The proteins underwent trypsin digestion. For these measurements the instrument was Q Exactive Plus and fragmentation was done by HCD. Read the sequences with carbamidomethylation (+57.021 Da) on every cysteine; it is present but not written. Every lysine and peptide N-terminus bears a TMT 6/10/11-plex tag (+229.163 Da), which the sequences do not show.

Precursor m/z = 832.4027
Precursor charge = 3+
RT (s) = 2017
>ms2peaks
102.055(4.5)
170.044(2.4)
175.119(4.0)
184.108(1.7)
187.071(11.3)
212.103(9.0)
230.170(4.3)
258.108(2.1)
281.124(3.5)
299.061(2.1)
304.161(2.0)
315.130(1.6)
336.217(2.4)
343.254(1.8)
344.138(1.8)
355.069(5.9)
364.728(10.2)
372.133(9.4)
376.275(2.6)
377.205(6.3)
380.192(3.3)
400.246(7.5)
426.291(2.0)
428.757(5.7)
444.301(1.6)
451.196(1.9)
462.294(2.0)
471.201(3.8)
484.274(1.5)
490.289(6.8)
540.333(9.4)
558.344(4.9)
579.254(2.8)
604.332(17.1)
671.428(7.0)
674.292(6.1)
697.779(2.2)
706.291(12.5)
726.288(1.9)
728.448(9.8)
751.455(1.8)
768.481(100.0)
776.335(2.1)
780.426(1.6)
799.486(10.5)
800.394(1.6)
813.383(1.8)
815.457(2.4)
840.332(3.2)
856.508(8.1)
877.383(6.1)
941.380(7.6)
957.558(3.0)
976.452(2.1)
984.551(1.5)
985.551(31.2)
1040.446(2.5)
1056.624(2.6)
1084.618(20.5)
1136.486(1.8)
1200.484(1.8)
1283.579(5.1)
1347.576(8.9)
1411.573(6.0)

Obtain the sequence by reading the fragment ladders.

The precursor ion (m/z 832.4027, charge 3+) has a neutral mass of 2494.186 Da.

y series, C-terminal residue first, counted from water plus a proton (19.018):
y1 175.119: +156.101 = R
y2 304.161: +129.042 = E
y3 451.196: +147.035 = M(+15.99)
y4 579.254: +128.058 = Q
y5 726.288: +147.034 = M(+15.99)
y6 840.332: +114.044 = N
y7 941.380: +101.048 = T
y8 1040.446: +99.066 = V
y9 1200.484: +160.038 = C(+57.02)
y11 1411.573: +211.089 = a gap (could be N + P, in either order)
The last y ion falls 1083.62 short of MH+, which corresponds to an unassigned stretch

For the b series, read from the N-terminus and start from a proton (1.007):
b1 343.254: +342.247 = L/I with the terminal +229.16
b2 444.301: +101.047 = T
b3 558.344: +114.043 = N
b4 671.428: +113.084 = L/I
b5 728.448: +57.020 = G
b6 799.486: +71.038 = A
b7 856.508: +57.022 = G
b8 985.551: +129.043 = E
b9 1084.618: +99.067 = V

So far the sequence reads LTNLGAGEV[211.089 Da]CVTNM(ox)QM(ox)ER, with masses in place of the unread parts. Any L could be I.

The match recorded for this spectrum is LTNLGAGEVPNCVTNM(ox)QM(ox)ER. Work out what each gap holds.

211.089 Da is PN, whose residues add up to 211.096.
The peptide's calculated mass is 2494.182 Da.

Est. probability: 99%
Peak annotations:
| m/z | ion |
|---|---|
| 102.055 | E immonium |
| 175.119 | y1 |
| 230.170 | tag ion |
| 258.108 | internal-AGE |
| 281.124 | y4-H2O++ |
| 304.161 | y2 |
| 315.130 | internal-GAGE |
| 343.254 | b1 |
| 372.133 | internal-PNC |
| 426.291 | b2-H2O |
| 444.301 | b2 |
| 451.196 | y3 |
| 471.201 | internal-VPNC |
| 540.333 | b3-H2O |
| 558.344 | b3 |
| 579.254 | y4 |
| 671.428 | b4 |
| 674.292 | y11-CH4SO++ |
| 697.779 | y11-NH3++ |
| 706.291 | y11++ |
| 726.288 | y5 |
| 728.448 | b5 |
| 776.335 | y6-CH4SO |
| 799.486 | b6 |
| 840.332 | y6 |
| 856.508 | b7 |
| 877.383 | y7-CH4SO |
| 941.380 | y7 |
| 957.558 | a8 |
| 976.452 | y8-CH4SO |
| 985.551 | b8 |
| 1040.446 | y8 |
| 1056.624 | a9 |
| 1084.618 | b9 |
| 1136.486 | y9-CH4SO |
| 1200.484 | y9 |
| 1347.576 | y11-CH4SO |
| 1411.573 | y11 |